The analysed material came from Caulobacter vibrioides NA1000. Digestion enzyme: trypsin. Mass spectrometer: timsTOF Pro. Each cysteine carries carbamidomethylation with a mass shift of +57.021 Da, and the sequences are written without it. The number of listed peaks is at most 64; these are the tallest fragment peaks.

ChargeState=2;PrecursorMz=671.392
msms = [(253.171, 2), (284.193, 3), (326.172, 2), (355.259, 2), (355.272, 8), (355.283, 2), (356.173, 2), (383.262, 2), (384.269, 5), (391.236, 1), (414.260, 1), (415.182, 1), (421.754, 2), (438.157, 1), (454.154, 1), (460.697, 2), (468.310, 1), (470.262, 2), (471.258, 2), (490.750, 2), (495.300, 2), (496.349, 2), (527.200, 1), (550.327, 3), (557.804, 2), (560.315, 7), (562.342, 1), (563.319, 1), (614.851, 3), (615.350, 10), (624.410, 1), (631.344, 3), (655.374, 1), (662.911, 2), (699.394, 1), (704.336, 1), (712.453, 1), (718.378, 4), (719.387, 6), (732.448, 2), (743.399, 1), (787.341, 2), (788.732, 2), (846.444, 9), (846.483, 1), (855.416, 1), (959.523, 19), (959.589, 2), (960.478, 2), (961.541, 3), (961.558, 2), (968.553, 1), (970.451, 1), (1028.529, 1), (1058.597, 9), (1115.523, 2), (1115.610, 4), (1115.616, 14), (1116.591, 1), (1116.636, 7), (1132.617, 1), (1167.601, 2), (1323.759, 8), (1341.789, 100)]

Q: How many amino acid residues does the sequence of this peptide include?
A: Its length is 13 residues.

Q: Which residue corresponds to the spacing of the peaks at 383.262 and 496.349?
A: A residue mass of 113.084, that of leucine or isoleucine (L/I), matches the observed gap of 113.087.

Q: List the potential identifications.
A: ILGVLQSAGEAKR (99%)

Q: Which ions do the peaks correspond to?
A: b3 (284.193) | a4 (355.272) | b4 (383.262) | y9-18^2+ (471.258) | b5 (496.349) | y5 (560.315) | y12^2+ (614.851) | b6 (624.410) | y6 (631.344) | y7 (718.378) | y8 (846.444) | y9 (959.523) | b10 (968.553) | y10 (1058.597) | y11 (1115.616) | p (1341.789)

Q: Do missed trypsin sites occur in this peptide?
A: Uncut after K12; total 1.